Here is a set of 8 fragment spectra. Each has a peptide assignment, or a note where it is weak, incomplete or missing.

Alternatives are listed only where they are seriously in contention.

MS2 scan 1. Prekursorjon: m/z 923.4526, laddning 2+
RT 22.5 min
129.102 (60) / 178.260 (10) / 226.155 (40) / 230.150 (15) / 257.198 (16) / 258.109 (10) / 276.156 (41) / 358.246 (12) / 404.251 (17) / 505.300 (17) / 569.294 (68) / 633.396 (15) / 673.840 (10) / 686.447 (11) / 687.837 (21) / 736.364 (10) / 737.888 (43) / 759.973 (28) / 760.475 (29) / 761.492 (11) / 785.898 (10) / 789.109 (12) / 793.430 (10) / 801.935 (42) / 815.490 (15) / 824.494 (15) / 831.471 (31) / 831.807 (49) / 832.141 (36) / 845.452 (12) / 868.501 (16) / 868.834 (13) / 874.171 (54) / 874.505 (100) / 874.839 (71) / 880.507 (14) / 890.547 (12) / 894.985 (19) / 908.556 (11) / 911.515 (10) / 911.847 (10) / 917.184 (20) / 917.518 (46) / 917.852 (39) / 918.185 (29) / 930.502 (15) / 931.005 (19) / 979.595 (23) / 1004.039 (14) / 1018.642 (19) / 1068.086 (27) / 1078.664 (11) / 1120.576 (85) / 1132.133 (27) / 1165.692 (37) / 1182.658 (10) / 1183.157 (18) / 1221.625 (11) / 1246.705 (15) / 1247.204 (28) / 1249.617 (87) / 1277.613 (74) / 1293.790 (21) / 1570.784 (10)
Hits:
* TGAKVERADGYEPPVQE (90%)
Mods: none
Peak identities:
569.294 y5
1277.613 b12
687.837 b13(2+) +P
736.364 b14(2+) +P
1570.784 b15 +V
785.898 b15(2+)
258.109 y2-H2O
1249.617 a12

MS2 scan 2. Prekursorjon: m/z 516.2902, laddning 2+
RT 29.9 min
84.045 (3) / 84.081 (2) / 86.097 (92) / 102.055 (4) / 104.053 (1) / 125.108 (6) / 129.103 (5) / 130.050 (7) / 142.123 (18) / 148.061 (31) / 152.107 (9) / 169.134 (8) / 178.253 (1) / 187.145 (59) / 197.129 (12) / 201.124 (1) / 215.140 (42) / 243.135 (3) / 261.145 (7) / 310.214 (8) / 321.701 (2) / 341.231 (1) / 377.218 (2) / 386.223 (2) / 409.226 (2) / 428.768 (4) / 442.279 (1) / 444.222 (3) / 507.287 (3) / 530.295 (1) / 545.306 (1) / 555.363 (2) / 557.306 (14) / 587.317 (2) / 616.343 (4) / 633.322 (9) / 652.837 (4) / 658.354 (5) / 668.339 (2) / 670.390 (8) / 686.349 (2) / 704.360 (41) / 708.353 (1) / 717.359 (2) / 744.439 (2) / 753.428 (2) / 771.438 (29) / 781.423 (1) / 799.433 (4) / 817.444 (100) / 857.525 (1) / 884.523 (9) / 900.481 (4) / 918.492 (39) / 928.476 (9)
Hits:
* LTLARTDLE (98%)
Mods: none
Peak identities:
148.061 y1 +E
261.145 y2 +L
633.322 y5 +RTD
704.360 y6 +A
817.444 y7 +L
409.226 y7(2+)
918.492 y8 +T
215.140 b2 +LT
555.363 b5 +LAR
771.438 b7 +TD
386.223 b7(2+)
884.523 b8 +L
130.050 y1-H2O
243.135 y2-H2O
686.349 y6-H2O
799.433 y7-H2O
900.481 y8-H2O
197.129 b2-H2O
310.214 b3-H2O
753.428 b7-H2O
377.218 b7-H2O(2+)
187.145 a2
507.287 p-H2O(2+)
341.231 LAR internal
442.279 TLAR internal
444.222 ARTD internal
84.045 Imm-E-H2O
86.097 Imm-L/I
102.055 Imm-E

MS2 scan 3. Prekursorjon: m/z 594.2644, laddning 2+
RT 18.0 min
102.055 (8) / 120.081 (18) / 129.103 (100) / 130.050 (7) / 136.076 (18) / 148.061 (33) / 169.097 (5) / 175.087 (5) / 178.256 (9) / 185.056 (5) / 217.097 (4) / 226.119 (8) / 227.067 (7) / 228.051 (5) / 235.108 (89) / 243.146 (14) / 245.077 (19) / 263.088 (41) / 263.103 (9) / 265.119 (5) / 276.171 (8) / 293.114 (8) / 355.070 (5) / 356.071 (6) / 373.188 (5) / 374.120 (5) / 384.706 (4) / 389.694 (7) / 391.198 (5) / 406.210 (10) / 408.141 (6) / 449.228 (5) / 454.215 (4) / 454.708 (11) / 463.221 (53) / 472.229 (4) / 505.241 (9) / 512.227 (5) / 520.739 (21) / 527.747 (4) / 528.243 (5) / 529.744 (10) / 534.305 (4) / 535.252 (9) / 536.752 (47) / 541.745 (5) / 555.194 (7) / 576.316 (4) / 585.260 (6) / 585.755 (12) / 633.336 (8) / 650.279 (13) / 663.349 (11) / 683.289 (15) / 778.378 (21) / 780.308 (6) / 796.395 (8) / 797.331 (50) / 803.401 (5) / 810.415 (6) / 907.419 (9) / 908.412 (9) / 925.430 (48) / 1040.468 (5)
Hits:
* DFKNKYEDE (99%)
Mods: none
Peak identities:
148.061 y1 +E
263.088 y2 +D
555.194 y4 +YE
683.289 y5 +K
797.331 y6 +N
536.752 y8(2+) +FK
263.103 b2 +DF
391.198 b3 +K
505.241 b4 +N
633.336 b5 +K
796.395 b6 +Y
463.221 b7(2+) +E
1040.468 b8 +D
520.739 b8(2+)
130.050 y1-H2O
245.077 y2-H2O
374.120 y3-H2O
780.308 y6-NH3
527.747 y8-H2O(2+)
528.243 y8-NH3(2+)
373.188 b3-H2O
389.694 b6-H2O(2+)
908.412 b7-NH3
454.215 b7-H2O(2+)
454.708 b7-NH3(2+)
512.227 b8-NH3(2+)
235.108 a2
585.260 p-H2O(2+)
585.755 p-NH3(2+)
243.146 KN internal
265.119 YE-CO internal
276.171 FK internal
293.114 YE internal
406.210 NKY internal
408.141 YED internal
534.305 KNKY internal
535.252 NKYE internal
102.055 Imm-E
120.081 Imm-F
136.076 Imm-Y

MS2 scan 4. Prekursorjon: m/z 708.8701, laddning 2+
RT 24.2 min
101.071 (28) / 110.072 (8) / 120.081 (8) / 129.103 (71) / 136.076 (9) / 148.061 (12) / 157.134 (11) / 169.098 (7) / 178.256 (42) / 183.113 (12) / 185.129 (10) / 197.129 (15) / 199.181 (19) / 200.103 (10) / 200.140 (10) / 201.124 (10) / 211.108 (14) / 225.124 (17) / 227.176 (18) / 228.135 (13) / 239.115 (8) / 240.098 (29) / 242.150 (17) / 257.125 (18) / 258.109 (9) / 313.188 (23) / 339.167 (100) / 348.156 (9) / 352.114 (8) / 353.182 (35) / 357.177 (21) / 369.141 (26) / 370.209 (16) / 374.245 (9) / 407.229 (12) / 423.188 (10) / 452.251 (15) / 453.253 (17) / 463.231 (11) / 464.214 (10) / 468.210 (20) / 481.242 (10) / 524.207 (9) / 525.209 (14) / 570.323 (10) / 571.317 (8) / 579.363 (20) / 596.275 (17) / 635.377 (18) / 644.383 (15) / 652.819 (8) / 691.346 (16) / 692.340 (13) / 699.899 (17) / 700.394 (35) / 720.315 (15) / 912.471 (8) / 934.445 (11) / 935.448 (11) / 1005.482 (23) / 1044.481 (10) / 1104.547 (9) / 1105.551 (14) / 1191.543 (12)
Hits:
* IAQVATISANGDKE (90%)
Mods: none
Peak identities:
148.061 y1 +E
720.315 y7
934.445 y9 +TI
1005.482 y10 +A
1104.547 y11 +V
185.129 b2 +IA
313.188 b3 +Q
157.134 a2
101.071 Imm-Q
935.448 y9 isotope

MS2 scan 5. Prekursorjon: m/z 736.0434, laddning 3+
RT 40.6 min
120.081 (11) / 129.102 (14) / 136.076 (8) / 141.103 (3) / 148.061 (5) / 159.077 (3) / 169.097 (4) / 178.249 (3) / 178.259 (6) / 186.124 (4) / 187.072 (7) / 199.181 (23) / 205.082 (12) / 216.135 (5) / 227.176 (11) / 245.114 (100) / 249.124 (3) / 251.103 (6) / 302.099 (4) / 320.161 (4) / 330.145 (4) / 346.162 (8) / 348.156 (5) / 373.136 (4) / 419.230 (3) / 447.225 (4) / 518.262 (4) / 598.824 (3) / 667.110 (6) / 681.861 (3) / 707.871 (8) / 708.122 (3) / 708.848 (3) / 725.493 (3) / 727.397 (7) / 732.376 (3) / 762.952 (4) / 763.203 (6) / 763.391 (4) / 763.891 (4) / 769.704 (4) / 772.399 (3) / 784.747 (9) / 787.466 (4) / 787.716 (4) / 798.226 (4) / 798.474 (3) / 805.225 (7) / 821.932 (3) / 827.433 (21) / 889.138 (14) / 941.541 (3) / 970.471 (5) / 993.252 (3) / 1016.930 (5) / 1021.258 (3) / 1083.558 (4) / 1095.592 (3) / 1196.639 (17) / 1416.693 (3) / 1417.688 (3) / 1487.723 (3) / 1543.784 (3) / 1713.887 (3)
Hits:
* IIANDQGNRITPSYVAFTPE (90%)
Mods: none
Peak identities:
148.061 y1 +E
245.114 y2 +P
346.162 y3 +T
227.176 b2 +II
1095.592 b10
1196.639 b11 +T
598.824 b11(2+)
1543.784 b14 +PSY
772.399 b14(2+)
821.932 b15(2+) +V
1713.887 b16 +A
681.861 b13-H2O(2+)
763.391 b14-H2O(2+)
763.891 b14-NH3(2+)
199.181 a2
249.124 FT internal
251.103 SY internal
320.161 AFT internal
330.145 PSY-H2O internal
348.156 PSY internal
419.230 VAFT internal
447.225 PSYV internal
518.262 PSYVA internal
120.081 Imm-F
136.076 Imm-Y

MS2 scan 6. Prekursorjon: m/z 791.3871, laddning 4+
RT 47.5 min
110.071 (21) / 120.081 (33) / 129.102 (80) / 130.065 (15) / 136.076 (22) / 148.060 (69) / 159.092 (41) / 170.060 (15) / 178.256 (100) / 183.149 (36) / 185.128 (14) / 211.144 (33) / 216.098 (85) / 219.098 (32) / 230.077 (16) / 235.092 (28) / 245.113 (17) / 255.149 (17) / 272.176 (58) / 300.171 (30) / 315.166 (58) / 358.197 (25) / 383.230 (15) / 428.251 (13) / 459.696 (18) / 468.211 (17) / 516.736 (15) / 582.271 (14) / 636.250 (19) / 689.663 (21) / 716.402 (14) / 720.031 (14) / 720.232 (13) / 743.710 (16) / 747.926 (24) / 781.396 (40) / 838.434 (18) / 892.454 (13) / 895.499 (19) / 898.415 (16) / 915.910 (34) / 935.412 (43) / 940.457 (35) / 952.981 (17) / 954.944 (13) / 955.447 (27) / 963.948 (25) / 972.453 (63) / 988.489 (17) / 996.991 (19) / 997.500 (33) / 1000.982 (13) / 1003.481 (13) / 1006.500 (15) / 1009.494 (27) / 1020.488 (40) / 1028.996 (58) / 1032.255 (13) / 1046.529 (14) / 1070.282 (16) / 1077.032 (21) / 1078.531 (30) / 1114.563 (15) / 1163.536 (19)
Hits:
* WLM(+15.99)KNMDPLNDNIATLLHQSSDKFVSE (50%)
* WLMKNM(+15.99)DPLNDNIATLLHQSSDKFVSE (40%)
Positional isomers that this scan does not fully resolve.
Peak identities (first sequence):
148.060 y1 +E
235.092 y2 +S
898.415 y8
1163.536 y10 +HQ
582.271 y10(2+)
781.396 y14(2+)
1009.494 y18(2+)
1114.563 y20(2+) +PL
300.171 b2 +WL
935.412 b7
468.211 b7(2+)
516.736 b8(2+) +P
1000.982 y18-NH3(2+)
459.696 b7-NH3(2+)
272.176 a2
110.071 Imm-H
120.081 Imm-F
159.092 Imm-W

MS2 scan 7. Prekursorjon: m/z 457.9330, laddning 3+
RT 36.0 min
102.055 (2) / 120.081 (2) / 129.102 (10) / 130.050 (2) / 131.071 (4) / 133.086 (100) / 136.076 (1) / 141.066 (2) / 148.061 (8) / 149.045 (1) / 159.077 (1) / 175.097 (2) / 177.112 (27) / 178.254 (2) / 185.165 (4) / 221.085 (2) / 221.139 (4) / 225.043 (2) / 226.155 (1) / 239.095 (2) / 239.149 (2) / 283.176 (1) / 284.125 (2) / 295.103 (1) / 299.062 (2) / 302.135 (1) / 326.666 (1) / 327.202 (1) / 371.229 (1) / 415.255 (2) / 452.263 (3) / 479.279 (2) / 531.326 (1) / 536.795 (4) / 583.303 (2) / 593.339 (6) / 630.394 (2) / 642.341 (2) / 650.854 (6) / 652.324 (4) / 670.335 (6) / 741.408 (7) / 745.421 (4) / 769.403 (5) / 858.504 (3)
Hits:
* LVDSVLDVVRKE (90%)
Mods: none
Peak identities:
148.061 y1 +E
531.326 y4 +VRK
630.394 y5 +V
745.421 y6 +D
858.504 y7 +L
130.050 y1-H2O
185.165 a2
452.263 p-NH3(3+)
102.055 Imm-E

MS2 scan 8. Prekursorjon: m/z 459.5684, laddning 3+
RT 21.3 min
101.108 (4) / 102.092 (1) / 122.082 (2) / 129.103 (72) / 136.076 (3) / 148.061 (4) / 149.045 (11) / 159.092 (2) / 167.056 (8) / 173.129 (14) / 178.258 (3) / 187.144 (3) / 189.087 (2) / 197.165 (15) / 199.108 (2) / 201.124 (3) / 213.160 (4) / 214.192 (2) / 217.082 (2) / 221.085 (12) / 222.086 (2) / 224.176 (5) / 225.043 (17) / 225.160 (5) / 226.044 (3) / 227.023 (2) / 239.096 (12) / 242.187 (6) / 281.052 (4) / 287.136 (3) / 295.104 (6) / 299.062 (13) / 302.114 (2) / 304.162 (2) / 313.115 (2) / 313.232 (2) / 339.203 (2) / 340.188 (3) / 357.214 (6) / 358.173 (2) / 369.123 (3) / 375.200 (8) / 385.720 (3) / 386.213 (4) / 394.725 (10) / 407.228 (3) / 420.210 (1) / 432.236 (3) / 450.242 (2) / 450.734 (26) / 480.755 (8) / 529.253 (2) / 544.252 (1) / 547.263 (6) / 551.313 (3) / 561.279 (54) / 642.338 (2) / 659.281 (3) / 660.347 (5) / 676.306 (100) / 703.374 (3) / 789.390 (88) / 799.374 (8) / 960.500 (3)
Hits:
* SLTDPSKLDSGKE (90%)
Mods: none
Peak identities:
148.061 y1 +E
420.210 y4 +SGK
960.500 y9
480.755 y9(2+)
201.124 b2 +SL
173.129 a2
101.108 Imm-K

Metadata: The biological source of the sample is Homo sapiens. Recorded for this sample: material: cell lysate affinity pull-down; extract: anti-HA pull-down. The enzyme used for digestion was Glu-C. Spectra were recorded on Orbitrap Fusion Lumos using HCD fragmentation.